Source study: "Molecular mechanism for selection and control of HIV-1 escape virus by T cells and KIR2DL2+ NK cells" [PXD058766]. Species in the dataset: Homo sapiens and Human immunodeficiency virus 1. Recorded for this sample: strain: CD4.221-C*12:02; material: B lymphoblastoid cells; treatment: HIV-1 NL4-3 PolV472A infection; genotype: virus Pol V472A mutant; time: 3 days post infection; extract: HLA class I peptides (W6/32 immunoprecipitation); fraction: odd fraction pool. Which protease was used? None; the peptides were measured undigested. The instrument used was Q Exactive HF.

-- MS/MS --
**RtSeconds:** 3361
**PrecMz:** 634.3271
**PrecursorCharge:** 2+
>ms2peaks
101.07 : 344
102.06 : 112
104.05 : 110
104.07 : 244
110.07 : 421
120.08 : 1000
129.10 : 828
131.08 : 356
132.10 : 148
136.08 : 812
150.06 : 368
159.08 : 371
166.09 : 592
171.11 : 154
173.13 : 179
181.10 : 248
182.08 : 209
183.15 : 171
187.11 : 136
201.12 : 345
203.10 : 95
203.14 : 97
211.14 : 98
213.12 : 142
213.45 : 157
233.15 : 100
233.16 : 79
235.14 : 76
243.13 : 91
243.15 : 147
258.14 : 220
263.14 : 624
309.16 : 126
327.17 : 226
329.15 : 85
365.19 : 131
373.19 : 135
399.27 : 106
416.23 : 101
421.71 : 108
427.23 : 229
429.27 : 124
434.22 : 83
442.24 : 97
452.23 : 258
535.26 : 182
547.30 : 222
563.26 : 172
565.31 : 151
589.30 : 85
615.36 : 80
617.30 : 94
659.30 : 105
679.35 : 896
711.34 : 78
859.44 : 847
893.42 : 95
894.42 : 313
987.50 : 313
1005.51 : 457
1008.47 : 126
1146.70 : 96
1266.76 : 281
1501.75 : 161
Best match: NIHSINPTQLM 99%
Formula: C54H90N16O17S; Theoretical neutral mass: 1266.6391 Da; Precursor error: +0.5 ppm; Bond coverage: 6 of 10; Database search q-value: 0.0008; Organism: Homo sapiens; Residues whose order the peaks leave open: N1-H3, P7-Q9
Labelled peaks: imm(Q) = 101.07, imm(M) = 104.05, imm(H) = 110.07, y1 = 150.06, y2 = 263.14, internal PTQ-H2O = 309.16, internal PTQ = 327.17, b3 = 365.19, y3-H2O = 373.19, b4-H2O = 434.22, b4 = 452.23, b5-H2O = 547.30, b5 = 565.31, y5 = 589.30, b6 = 679.35, b8-H2O = 859.44, b9-H2O = 987.50, b9 = 1005.51